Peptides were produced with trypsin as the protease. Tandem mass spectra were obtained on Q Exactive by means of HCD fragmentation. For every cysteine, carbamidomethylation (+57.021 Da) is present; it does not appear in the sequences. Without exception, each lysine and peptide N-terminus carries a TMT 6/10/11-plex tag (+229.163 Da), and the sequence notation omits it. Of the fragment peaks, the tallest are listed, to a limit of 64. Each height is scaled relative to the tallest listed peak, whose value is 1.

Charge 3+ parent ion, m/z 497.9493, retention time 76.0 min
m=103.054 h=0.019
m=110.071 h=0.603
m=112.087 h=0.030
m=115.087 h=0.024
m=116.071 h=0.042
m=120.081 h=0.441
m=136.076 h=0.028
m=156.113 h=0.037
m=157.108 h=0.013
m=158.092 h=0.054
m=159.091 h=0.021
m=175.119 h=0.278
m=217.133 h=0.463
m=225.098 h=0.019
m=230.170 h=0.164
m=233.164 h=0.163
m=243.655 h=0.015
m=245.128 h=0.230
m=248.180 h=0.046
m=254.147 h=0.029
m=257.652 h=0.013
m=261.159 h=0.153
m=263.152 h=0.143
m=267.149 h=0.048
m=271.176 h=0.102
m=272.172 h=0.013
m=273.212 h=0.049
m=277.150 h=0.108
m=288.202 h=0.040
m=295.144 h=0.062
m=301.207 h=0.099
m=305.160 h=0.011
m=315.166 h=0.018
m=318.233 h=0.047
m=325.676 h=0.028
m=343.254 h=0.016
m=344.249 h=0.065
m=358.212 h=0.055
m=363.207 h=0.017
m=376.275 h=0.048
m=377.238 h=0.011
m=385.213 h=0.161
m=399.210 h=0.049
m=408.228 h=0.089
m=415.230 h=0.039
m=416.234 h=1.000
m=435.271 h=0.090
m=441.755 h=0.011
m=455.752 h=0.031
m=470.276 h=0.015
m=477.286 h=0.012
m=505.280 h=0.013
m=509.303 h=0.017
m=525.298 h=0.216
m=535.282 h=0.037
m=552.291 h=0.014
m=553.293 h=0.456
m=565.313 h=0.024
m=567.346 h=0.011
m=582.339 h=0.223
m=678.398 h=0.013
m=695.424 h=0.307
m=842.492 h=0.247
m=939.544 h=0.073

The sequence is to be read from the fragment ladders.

Precursor: m/z 497.9493; charge: 3+; neutral mass: 1490.826 Da.

Start at 19.018 (water plus a proton) and follow the y series from the C-terminus:
y1 175.119: +156.101 = R
y2 288.202: +113.083 = L/I
y3 435.271: +147.069 = F
y4 582.339: +147.068 = F
y5 695.424: +113.085 = L/I
y6 842.492: +147.068 = F
y7 939.544: +97.052 = P
End of the y ladder to MH+: 552.29 = a gap consistent with H + W, after taking off the terminal +229.16

b ions read from the N-terminal end; the starting point is a proton (1.007):
b1 301.207: +300.200 = A with the terminal +229.16
b2 416.234: +115.027 = D
b3 553.293: +137.059 = H

For the matched peptide, ADHPFLFFIR, the calculated mass is 1490.824 Da. Telling L from I takes more than these masses.

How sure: 0.95
Labelled peaks: 416.234 [b2], 110.071 [immonium H], 217.133 [int(PF-CO)], 553.293 [b3], 120.081 [immonium F], 695.424 [y5], 175.119 [y1], 842.492 [y6], 245.128 [int(PF)], 582.339 [y4], 525.298 [a3], 230.170 [whole tag], 233.164 [int(FL-CO)], 261.159 [int(FL)], 277.150 [b3(2+)], 271.176 [y2-NH3], 301.207 [b1], 435.271 [y3], 408.228 [int(FLF)], 939.544 [y7], 295.144 [int(FF)], 358.212 [int(PFL)], 158.092 [y1-NH3], 273.212 [a1], 399.210 [b5(2+)], 267.149 [int(FF-CO)], 288.202 [y2], 535.282 [b3-H2O], 455.752 [b6(2+)], 112.087 [immonium R-NH3], 325.676 [b4(2+)], 565.313 [y4-NH3], 470.276 [y7(2+)], 505.280 [int(PFLF)], 157.108 [y1-H2O], 678.398 [y5-NH3]